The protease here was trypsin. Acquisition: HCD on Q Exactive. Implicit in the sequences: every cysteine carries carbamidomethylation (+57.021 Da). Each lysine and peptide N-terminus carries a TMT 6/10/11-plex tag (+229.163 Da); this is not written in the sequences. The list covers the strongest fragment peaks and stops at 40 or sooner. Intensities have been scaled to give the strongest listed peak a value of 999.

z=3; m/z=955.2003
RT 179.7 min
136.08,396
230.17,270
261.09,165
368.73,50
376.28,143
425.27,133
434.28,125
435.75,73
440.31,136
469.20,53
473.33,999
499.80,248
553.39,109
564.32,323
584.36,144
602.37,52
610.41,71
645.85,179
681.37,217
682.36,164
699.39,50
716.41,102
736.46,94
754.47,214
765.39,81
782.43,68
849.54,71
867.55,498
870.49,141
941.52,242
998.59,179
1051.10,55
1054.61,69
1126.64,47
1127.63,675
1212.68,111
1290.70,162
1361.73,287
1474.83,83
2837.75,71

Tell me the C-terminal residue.
Lysine, written K.

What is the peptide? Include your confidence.
PLLGGSLMEYAILSAIAAM[Oxidation]NEPK
Match confidence: probable

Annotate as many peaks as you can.
Imm-Y (136.08), whole tag (230.17), int ME (261.09), y_1 (376.28), b_2 (440.31), y_2 (473.33), b_3 (553.39), y_3-H2O (584.36), y_3 (602.37), b_4 (610.41), y_4-NH3 (699.39), y_4 (716.41), b_6-H2O (736.46), b_6 (754.47), b_7-H2O (849.54), b_7 (867.55), y_6-CH4SO (870.49), y_7-CH4SO (941.52), b_8 (998.59), y_8-CH4SO (1054.61), b_9 (1127.63), y_10-CH4SO (1212.68), b_10 (1290.70), b_11 (1361.73), b_12 (1474.83)

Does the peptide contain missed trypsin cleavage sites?
Missed sites: 0.

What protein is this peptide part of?
Heterochromatin protein 1-binding protein 3 (HP1BP3, Q5SSJ5), residues 335 to 357.